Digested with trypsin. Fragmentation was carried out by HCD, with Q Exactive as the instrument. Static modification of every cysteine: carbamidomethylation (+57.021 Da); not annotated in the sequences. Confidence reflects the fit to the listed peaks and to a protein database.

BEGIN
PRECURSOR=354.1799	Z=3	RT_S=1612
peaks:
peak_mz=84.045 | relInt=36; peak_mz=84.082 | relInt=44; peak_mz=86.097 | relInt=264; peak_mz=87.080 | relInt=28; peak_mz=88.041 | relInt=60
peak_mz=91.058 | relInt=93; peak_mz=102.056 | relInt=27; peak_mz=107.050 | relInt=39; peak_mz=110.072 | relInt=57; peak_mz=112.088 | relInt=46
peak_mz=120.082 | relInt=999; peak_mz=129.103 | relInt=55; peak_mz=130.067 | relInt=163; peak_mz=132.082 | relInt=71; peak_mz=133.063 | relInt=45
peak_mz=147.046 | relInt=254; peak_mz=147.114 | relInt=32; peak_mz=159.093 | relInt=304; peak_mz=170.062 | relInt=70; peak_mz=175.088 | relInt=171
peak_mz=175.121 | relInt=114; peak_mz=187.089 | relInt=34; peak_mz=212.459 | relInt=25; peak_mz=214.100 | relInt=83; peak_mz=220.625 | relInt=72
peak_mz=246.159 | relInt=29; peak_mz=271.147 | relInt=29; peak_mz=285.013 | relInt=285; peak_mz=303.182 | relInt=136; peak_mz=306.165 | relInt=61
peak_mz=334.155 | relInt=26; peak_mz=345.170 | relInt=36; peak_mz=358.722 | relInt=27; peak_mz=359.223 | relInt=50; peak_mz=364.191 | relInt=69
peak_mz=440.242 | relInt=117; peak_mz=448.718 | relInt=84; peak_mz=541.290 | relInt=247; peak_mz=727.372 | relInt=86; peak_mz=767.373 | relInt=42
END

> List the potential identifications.
FWWTHQR [99%]

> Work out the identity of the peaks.
ion	m/z
immonium Q-NH3	84.045
immonium H	110.072
immonium R-NH3	112.088
immonium F	120.082
immonium W	159.093
y(1)	175.121
y(3) 2+	220.625
y(4) 2+	271.147
y(2)	303.182
a(2)	306.165
y(5) 2+	364.191
y(3)	440.242
y(6)-NH3 2+	448.718
y(4)	541.290
y(5)	727.372

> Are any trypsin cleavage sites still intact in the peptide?
No, none.